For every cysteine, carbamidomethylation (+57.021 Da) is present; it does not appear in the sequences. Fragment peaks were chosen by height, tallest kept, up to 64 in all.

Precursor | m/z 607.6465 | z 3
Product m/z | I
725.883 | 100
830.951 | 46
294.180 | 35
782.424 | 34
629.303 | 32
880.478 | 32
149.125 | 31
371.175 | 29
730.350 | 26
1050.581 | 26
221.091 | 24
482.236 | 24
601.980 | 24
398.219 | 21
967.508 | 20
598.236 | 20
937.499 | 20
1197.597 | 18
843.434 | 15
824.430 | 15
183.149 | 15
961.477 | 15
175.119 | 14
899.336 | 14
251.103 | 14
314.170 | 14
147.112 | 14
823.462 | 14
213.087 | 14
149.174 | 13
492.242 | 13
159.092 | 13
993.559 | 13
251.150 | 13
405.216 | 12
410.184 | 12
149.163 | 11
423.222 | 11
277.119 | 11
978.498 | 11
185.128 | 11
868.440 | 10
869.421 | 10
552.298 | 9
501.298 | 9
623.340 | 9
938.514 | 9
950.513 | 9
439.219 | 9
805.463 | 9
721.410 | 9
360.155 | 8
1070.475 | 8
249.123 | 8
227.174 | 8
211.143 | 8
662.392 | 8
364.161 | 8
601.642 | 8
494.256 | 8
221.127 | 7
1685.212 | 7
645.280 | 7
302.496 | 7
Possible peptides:
1) CPLPRPWALTFSYGR [99%]
Precursor error: -0.8 ppm; Share of listed intensity explained: 37%; Cleavages seen: 9 of 14; Species: Homo sapiens; Neutral mass: 1819.918 Da; Stretches of unproven order: P4-R5, P6-A8, S12-G14
Peak identities:
ion	m/z
y1	175.119
y4	482.236
y5	629.303
y6	730.350
y7	843.434
y10	1197.597
y12(2+)	725.883
y13(2+)	782.424
y14(2+)	830.951
b3	371.175
b8	978.498
b8-NH3	961.477
prec-H2O(3+)	601.642
internal-PRPWAL	721.410
immonium W	159.092

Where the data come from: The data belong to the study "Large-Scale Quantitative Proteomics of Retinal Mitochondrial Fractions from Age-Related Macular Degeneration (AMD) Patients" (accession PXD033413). The biological material was derived from Homo sapiens. Recorded for this sample: material: retinal pigment epithelium, organelle-enriched fraction; clinical group: no AMD (Minnesota Grading System stage 1). The protease used was trypsin. MS instrument: Orbitrap Fusion Lumos.